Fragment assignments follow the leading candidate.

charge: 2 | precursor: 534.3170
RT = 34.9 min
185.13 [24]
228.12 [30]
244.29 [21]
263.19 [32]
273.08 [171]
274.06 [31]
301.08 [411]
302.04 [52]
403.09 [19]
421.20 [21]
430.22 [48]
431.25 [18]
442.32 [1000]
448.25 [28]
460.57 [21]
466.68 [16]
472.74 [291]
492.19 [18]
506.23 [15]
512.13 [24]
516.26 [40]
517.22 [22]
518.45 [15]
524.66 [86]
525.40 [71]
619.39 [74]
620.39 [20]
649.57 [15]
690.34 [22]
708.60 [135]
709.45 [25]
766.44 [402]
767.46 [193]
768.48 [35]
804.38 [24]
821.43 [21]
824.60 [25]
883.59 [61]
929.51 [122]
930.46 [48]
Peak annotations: y2 (244.29); y4 (442.32); y8 (883.59); b2 (185.13); b8 (824.60); b7-NH3 (708.60); p-H2O++ (525.40); b7-NH3 isotope (709.45)
Best candidate: ALPMVNVVPK, probability 80%
Observed mass: 1066.619 Da

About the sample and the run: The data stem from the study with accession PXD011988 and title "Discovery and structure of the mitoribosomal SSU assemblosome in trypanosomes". Species of origin: Trypanosoma brucei brucei TREU927. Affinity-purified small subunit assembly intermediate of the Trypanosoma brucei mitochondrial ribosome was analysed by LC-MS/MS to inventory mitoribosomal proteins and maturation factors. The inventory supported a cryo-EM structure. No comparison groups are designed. Conditions of this sample: strain: TREU927; material: affinity-purified mitoribosomal small subunit assembly intermediate. Digest: trypsin. Instrument = LTQ Orbitrap Elite. Fragment m/z values are accurate only to about 0.5.